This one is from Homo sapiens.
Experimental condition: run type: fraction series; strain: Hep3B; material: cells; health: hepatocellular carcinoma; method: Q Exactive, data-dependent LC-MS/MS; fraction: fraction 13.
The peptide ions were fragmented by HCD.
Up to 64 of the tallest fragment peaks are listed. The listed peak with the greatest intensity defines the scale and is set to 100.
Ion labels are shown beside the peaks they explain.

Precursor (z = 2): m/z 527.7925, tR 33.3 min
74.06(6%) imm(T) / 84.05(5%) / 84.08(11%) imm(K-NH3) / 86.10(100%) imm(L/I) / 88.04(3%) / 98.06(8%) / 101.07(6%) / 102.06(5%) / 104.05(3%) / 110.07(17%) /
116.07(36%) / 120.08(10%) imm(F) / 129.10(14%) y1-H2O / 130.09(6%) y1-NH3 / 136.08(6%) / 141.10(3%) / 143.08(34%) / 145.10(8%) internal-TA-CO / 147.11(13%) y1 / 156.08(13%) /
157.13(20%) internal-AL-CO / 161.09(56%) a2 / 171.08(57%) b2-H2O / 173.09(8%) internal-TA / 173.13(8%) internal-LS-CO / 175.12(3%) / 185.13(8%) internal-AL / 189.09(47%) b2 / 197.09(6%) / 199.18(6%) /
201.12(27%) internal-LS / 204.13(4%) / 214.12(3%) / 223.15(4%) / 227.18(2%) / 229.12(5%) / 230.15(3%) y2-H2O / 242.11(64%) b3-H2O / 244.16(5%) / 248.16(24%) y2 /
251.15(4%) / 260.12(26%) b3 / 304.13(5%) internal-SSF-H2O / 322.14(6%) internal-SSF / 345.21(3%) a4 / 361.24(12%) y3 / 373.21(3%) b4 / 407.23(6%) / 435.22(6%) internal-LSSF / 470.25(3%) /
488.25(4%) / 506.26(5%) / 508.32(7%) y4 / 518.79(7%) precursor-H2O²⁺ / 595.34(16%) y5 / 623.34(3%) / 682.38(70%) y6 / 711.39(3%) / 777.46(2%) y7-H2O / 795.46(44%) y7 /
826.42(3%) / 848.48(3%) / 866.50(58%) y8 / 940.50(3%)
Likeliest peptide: STALSSFLTK
Estimated probability: 99%
Modifications: none
Chemical formula: C47H79N11O16
Error: -0.2 ppm
Intensity explained: 78%
Species: Homo sapiens
Order not fixed by the main ion series: S1-T2